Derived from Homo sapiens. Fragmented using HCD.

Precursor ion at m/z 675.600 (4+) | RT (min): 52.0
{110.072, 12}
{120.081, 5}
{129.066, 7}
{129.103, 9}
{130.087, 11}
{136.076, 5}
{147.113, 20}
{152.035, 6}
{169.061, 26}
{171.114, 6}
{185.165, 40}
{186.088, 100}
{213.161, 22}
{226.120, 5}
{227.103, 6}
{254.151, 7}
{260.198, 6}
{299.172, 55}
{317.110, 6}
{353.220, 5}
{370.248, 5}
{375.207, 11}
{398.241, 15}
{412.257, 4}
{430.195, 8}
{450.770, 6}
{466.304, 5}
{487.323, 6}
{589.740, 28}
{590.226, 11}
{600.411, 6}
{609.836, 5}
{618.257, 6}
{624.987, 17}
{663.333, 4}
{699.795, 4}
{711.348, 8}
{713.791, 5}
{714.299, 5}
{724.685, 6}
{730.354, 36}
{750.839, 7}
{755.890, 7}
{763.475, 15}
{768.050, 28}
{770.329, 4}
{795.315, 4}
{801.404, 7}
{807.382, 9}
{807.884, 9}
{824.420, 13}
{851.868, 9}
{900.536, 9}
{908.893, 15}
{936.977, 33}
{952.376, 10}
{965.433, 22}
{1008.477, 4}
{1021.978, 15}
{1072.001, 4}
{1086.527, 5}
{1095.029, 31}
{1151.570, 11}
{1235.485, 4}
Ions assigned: {"147.113": "y1 +K", "260.198": "y2 +I", "487.323": "y4 +NL", "600.411": "y5 +I", "763.475": "y6 +Y", "900.536": "y7 +H", "450.770": "y7++", "609.836": "y10++ +GNF", "755.890": "y12++ +YE", "824.420": "y13++ +H", "936.977": "y15++ +PQ", "624.987": "y15+++", "663.333": "y16+++ +D", "711.348": "y18+++ +GS", "1095.029": "y19++ +G", "730.354": "y19+++", "1151.570": "y20++ +L", "768.050": "y20+++", "186.088": "b2 +GQ", "299.172": "b3 +I", "398.241": "b4 +V", "129.103": "y1-H2O", "130.087": "y1-NH3", "169.061": "b2-NH3", "370.248": "a4", "171.114": "internal LG", "185.165": "internal IV-CO", "213.161": "internal IV", "226.120": "internal PQ", "317.110": "internal GGSD", "110.072": "imm(H)", "120.081": "imm(F)", "136.076": "imm(Y)"}
Matches:
#1 GQIVLGGSDPQHYEGNFHYINLIK (99%)
Modified residues: none; Elemental formula: C123H183N33O36; Calculated mass: 2698.3503 Da; Backbone bonds with an ion: 16 of 23; Protein match: Renin (REN, P00797); Position in protein: 240-263; Species: Homo sapiens; Observed mass: 2698.371 Da